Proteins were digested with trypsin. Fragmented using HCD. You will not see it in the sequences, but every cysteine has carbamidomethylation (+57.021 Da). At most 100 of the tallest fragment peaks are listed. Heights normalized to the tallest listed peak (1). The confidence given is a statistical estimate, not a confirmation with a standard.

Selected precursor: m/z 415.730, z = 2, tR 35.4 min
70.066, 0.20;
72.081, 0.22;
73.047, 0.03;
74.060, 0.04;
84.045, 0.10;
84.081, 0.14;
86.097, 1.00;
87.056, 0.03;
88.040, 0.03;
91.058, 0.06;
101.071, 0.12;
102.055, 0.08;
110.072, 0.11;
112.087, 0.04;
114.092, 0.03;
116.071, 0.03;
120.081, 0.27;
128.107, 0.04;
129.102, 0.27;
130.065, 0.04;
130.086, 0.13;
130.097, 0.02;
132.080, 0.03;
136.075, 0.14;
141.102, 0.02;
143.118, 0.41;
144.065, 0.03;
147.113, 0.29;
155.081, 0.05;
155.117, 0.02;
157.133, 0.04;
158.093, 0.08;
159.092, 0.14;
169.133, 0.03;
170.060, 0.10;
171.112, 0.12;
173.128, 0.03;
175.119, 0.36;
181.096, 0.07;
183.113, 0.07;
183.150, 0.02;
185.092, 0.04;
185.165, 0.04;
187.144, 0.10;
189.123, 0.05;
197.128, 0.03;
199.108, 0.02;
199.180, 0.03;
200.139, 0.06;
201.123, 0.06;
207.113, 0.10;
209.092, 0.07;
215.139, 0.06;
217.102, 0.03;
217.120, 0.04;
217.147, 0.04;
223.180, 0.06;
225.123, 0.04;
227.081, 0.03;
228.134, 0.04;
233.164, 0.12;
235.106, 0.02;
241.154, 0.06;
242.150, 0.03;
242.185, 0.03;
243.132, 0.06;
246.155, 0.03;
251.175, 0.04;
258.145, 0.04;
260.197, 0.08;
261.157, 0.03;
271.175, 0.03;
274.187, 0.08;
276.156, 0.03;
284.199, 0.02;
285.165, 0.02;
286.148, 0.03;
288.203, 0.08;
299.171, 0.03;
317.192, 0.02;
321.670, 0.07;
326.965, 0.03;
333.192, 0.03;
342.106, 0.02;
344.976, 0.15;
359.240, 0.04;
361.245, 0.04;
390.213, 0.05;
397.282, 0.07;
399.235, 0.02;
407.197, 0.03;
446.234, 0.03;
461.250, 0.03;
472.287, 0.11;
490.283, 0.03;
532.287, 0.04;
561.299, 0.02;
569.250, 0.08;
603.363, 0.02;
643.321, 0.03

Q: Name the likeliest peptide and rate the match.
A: GLQAAGWK, 99%

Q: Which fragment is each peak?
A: imm. Q-17 84.045; imm. K-17 84.081; imm. L/I 86.097; imm. Q 101.071; y1-18 129.102; y1-17 130.086; a2 143.118; y1 147.113; imm. W 159.092; b2 171.112; a3 271.175; b3 299.171; y2 333.192; y3 390.213; y4 461.250; y5 532.287; y6-17 643.321

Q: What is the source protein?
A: RUS family member 1 (Rusf1, Q91W34), residues 435 to 442.

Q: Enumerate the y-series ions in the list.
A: y1, y2, y3, y4 and y5.